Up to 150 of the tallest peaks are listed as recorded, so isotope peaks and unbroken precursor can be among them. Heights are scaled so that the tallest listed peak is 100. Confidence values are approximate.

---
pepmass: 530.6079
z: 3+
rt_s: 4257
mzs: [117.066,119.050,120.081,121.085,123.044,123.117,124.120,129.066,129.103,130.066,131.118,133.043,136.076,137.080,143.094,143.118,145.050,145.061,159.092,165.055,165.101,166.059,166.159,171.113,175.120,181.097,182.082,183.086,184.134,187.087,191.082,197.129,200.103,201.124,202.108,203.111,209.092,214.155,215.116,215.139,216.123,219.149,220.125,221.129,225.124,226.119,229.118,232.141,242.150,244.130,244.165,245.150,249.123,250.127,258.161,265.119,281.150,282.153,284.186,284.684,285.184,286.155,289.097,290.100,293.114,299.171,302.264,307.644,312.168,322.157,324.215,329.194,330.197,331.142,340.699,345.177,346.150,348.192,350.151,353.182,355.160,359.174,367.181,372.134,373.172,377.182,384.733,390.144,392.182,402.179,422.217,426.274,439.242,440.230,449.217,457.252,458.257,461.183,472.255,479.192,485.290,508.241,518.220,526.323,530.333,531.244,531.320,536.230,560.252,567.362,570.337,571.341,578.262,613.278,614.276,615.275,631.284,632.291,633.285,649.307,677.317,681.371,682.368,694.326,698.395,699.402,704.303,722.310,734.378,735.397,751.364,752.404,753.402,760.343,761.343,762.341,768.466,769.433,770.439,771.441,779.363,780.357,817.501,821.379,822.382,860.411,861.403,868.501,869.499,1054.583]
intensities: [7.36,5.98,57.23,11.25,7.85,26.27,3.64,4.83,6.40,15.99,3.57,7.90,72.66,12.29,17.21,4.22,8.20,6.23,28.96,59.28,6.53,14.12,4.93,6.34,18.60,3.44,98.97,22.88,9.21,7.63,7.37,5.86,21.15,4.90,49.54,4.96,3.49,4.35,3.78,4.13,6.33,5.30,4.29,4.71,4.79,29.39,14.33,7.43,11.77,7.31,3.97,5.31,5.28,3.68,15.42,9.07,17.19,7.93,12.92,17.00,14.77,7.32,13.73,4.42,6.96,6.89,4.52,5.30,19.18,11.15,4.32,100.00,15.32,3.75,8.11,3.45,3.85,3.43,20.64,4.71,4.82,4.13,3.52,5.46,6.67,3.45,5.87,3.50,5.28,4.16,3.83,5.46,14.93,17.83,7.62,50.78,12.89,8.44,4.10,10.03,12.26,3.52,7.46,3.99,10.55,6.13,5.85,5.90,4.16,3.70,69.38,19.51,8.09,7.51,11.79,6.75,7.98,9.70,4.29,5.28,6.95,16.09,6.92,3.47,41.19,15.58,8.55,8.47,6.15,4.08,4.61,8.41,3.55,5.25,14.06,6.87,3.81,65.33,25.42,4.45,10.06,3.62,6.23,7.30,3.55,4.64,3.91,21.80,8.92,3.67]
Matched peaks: y1 at 175.120, y2 at 232.141, y3 at 329.194, y3²⁺ at 165.101, y4 at 457.252, y5 at 570.337, y6 at 698.395, y7 at 769.433, y8 at 868.501, y9 at 1054.583, b2 at 145.061, b3 at 244.130, b4 at 373.172, b6 at 722.310, b7 at 821.379, y2-NH3 at 215.116, y3-NH3 at 312.168, y4-H2O at 439.242, y4-NH3 at 440.230, y6-NH3 at 681.371, y7-NH3 at 752.404, b3-H2O at 226.119, b4-H2O at 355.160, b5-H2O at 518.220, b6-H2O at 704.303, a2 at 117.066, a4 at 345.177, a6 at 694.326, internal-VA-CO at 143.118, internal-VA at 171.113, internal-AQ at 200.103, internal-VE-CO at 201.124, internal-QI-CO at 214.155, internal-VE at 229.118, internal-QI at 242.150, internal-WV-CO at 258.161, internal-EY-CO at 265.119, internal-WV at 286.155, internal-EY at 293.114, internal-VAQ at 299.171, internal-YW-CO at 322.157, internal-YW at 350.151, internal-VEY at 392.182, internal-YWV at 449.217, internal-EYW-H2O at 461.183, internal-EYW at 479.192, internal-VEYW at 578.262, Y immonium at 136.076, W immonium at 159.092, Y immonium isotope at 137.080, y3 isotope at 330.197, y4 isotope at 458.257, y5 isotope at 571.341, y6-NH3 isotope at 682.368, y6 isotope at 699.402, y7-NH3 isotope at 753.402, y7 isotope at 770.439, y7 2nd isotope at 771.441, b7 isotope at 822.382, y8 isotope at 869.499
Best hit: GSVEYWVAQIQPGR (prob. 99%)
Share of listed intensity explained: 53%
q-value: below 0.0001
Order not shown by the fragments: G1-S2

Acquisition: For digestion, trypsin was used. Instrument: Q Exactive HF-X; fragmentation: HCD.